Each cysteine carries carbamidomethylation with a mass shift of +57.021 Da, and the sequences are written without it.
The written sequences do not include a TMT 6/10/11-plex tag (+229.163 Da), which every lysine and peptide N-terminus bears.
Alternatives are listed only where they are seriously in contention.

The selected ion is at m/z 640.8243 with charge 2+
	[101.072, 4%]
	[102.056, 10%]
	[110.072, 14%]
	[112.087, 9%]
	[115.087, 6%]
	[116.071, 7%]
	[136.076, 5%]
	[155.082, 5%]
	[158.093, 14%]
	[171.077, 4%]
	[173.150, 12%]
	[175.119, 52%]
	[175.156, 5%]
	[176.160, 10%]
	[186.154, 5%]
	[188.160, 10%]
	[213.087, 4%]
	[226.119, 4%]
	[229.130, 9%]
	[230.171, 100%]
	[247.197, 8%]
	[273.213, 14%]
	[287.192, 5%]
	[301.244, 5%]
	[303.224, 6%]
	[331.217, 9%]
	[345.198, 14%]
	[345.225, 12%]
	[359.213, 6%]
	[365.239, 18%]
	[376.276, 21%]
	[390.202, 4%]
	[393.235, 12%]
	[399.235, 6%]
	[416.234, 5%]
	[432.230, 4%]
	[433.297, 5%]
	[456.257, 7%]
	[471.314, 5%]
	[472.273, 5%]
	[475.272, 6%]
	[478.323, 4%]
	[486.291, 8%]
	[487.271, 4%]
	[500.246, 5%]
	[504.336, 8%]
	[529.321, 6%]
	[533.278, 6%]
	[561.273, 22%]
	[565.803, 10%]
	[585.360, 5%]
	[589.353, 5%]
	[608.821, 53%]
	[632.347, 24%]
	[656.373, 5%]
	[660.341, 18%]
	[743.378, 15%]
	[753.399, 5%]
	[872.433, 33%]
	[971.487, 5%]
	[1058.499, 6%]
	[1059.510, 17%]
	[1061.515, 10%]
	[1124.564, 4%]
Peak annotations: 175.119 [y1 +R] | 345.225 [y3 +VA] | 345.198 [b1 +D] | 432.230 [b2 +S] | 561.273 [b3 +E] | 660.341 [b4 +V] | 158.093 [y1-NH3] | 229.130 [y2-NH3] | 456.257 [y4-H2O] | 656.373 [y6-CH4SO] | 743.378 [b5-CH4SO] | 971.487 [b7-CH4SO] | 533.278 [a3] | 632.347 [a4] | 608.821 [p-CH4SO^2] | 102.056 [imm(E)] | 112.087 [imm(R-NH3)] | 230.171 [whole tag]
Sequence: DSEVM[+15.9949]EVAR
Certainty: 0.99
Modified residues: oxidation on M5
Molecular formula: C49[13C]4H90N13[15N]O20S
Theoretical neutral mass: 1279.6281 Da
Error: +4.6 ppm
Cleavages seen: 6 of 8
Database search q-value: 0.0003
Taxon: Mus musculus
Measured neutral mass: 1279.634 Da
Residues whose order the peaks leave open: M5-E6, V7-A8

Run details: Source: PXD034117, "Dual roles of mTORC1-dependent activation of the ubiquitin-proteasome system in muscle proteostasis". In terms of species, the sample is from Mus musculus. Recorded for this sample: material: skeletal muscle. Proteins were proteolysed with trypsin. The instrument in this experiment was Q Exactive HF.